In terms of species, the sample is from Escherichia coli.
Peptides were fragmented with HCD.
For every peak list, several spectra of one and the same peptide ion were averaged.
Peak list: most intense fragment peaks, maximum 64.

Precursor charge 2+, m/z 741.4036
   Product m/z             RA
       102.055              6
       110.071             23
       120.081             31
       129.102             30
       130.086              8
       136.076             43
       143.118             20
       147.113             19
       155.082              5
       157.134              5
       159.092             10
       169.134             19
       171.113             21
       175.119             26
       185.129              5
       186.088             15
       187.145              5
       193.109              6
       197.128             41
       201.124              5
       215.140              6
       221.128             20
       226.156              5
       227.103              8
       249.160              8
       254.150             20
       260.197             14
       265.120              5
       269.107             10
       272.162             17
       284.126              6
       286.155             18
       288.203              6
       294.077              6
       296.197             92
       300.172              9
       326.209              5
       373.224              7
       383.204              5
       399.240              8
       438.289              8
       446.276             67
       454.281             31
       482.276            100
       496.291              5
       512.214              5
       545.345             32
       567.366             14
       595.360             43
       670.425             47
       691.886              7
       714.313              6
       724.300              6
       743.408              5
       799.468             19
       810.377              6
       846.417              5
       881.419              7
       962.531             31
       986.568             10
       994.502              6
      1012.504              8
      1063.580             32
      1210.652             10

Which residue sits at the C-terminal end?
R = arginine.

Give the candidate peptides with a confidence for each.
  GLTFTYEPK[+58.0055]VLR, probability 99%

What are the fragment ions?
102.06	immonium E
120.08	immonium F
136.08	immonium Y
143.12	a2
171.11	b2
175.12	y1
254.15	b3-H2O
272.16	b3
288.20	y2
670.43	y5
799.47	y6
962.53	y7
1063.58	y8
1210.65	y9

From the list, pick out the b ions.
b2 and b3.

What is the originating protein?
Tryptophanase (tnaA, P0A853), residues 451 to 462.

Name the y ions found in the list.
y1, y2, y5, y6, y7, y8 and y9.

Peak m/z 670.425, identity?
Identity of m/z 670.425: y5 - the last 5 residues (PKVLR), charge 1+.